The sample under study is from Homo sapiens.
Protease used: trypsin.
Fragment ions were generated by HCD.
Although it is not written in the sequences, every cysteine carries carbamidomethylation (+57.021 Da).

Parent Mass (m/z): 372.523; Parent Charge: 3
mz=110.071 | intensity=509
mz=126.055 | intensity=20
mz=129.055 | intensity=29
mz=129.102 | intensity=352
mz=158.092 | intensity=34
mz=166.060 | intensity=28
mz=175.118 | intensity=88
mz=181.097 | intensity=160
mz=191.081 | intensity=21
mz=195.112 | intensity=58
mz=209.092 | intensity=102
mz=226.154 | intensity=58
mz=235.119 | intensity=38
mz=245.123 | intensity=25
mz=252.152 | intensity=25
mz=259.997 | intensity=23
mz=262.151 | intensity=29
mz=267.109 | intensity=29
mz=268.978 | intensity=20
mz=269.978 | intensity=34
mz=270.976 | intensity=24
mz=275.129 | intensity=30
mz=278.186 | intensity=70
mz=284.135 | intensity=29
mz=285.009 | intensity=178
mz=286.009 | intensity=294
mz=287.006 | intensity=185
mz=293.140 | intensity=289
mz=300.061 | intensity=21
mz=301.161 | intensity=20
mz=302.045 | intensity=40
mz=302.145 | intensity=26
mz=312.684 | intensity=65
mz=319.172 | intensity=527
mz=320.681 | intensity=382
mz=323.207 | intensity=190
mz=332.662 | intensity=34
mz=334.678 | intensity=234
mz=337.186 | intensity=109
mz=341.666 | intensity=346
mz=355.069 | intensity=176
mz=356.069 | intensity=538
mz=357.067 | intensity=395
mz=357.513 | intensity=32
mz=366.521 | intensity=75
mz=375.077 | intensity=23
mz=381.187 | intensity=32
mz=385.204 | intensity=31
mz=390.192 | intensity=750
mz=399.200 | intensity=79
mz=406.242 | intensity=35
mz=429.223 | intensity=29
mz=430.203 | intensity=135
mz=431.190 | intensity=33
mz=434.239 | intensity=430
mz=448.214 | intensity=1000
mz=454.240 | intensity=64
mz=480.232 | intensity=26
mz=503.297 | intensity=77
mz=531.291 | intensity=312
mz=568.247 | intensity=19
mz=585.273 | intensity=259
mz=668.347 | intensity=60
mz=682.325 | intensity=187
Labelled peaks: 448.214 y4+, 390.192 y7++, 319.172 y3+, 110.071 imm(H), 434.239 b4+, 341.666 y6++, 531.291 b5+, 293.140 y5++, 585.273 y5+, 334.678 b6++, 323.207 PKP internal, 682.325 y6+, 181.097 a2+, 430.203 y4-H2O+, 337.186 b3+, 209.092 b2+, 175.118 y1+, 399.200 b7++, 503.297 a5+, 366.521 p-H2O+++, 454.240 y8++, 668.347 b6+, 226.154 PK internal, 195.112 PP internal, 235.119 PH internal, 406.242 a4+, 158.092 y1-NH3+, 332.662 y6-H2O++, 431.190 y4-NH3+, 381.187 y7-H2O++, 267.109 HE internal, 262.151 y2+, 284.135 y5-H2O++, 302.145 y3-NH3+, 245.123 y2-NH3+, 191.081 b2-H2O+, 301.161 y3-H2O+, 568.247 y5-NH3+
Candidates:
  (pyro)-QPKPPHEGSR 0.99
Elemental formula: C48H74N16O15; Bonds covered: 8 of 9; Species: Homo sapiens; Observed mass: 1114.547 Da